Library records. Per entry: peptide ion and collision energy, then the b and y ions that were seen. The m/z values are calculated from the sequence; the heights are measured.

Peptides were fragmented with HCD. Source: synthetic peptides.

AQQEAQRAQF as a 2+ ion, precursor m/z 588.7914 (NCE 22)
mz 166.09 intens 6 y(1)
mz 200.10 intens 63 b(2)
mz 294.14 intens 15 y(2)
mz 328.16 intens 20 b(3)
mz 365.18 intens 8 y(3)
mz 406.70 intens 8 b(7)²⁺
mz 442.22 intens 11 b(8)²⁺
mz 457.20 intens 16 b(4)
mz 489.24 intens 45 y(8)²⁺
mz 506.25 intens 100 b(9)²⁺
mz 521.28 intens 22 y(4)
mz 528.24 intens 10 b(5)
mz 553.27 intens 8 y(9)²⁺
mz 649.34 intens 21 y(5)
mz 656.30 intens 8 b(6)
mz 720.38 intens 31 y(6)
mz 812.40 intens 21 b(7)
mz 849.42 intens 33 y(7)
mz 883.44 intens 25 b(8)
mz 977.48 intens 58 y(8)
mz 1011.50 intens 4 b(9)

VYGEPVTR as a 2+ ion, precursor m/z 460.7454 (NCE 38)
mz 175.12 intens 41 y(1)
mz 236.65 intens 3 y(4)²⁺
mz 263.14 intens 10 b(2)
mz 276.17 intens 6 y(2)
mz 320.16 intens 6 b(3)
mz 375.24 intens 3 y(3)
mz 472.29 intens 82 y(4)
mz 601.33 intens 7 y(5)
mz 658.35 intens 100 y(6)
mz 821.42 intens 37 y(7)

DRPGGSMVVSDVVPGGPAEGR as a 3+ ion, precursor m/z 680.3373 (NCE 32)
mz 175.12 intens 2 y(1)
mz 232.14 intens 4 y(2)
mz 370.69 intens 36 y(8)²⁺
mz 400.69 intens 8 b(8)²⁺
mz 420.22 intens 2 y(9)²⁺
mz 450.22 intens 10 b(9)²⁺
mz 493.74 intens 2 b(10)²⁺
mz 529.27 intens 4 y(5)
mz 551.25 intens 7 b(11)²⁺
mz 586.29 intens 7 y(6)
mz 600.79 intens 3 b(12)²⁺
mz 643.32 intens 15 y(7)
mz 701.30 intens 9 b(7)
mz 740.37 intens 100 y(8)
mz 800.37 intens 22 b(8)
mz 839.44 intens 10 y(9)
mz 899.44 intens 9 b(9)
mz 938.51 intens 2 y(10)
mz 986.47 intens 2 b(10)
mz 1053.53 intens 2 y(11)
mz 1101.50 intens 38 b(11)
mz 1140.56 intens 2 y(12)
mz 1200.57 intens 14 b(12)
mz 1299.64 intens 10 b(13)

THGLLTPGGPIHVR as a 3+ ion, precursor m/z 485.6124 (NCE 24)
mz 175.12 intens 3 y(1)
mz 206.13 intens 2 y(3)²⁺
mz 239.11 intens 31 b(2)
mz 274.19 intens 3 y(2)
mz 296.14 intens 3 b(3)
mz 311.20 intens 17 y(5)²⁺
mz 312.18 intens 4 b(6)²⁺
mz 339.71 intens 12 y(6)²⁺
mz 368.22 intens 1 y(7)²⁺
mz 389.22 intens 4 b(8)²⁺
mz 409.22 intens 6 b(4)
mz 411.25 intens 10 y(3)
mz 416.74 intens 100 y(8)²⁺
mz 466.25 intens 4 b(10)²⁺
mz 467.27 intens 12 y(9)²⁺
mz 522.30 intens 14 b(5)
mz 523.81 intens 3 y(10)²⁺
mz 524.33 intens 5 y(4)
mz 580.35 intens 2 y(11)²⁺
mz 591.32 intens 2 b(12)²⁺
mz 608.86 intens 30 y(12)²⁺
mz 621.38 intens 13 y(5)
mz 623.35 intens 26 b(6)
mz 678.40 intens 6 y(6)
mz 735.43 intens 14 y(7)
mz 777.43 intens 2 b(8)
mz 832.48 intens 25 y(8)
mz 834.45 intens 6 b(9)
mz 933.53 intens 2 y(9)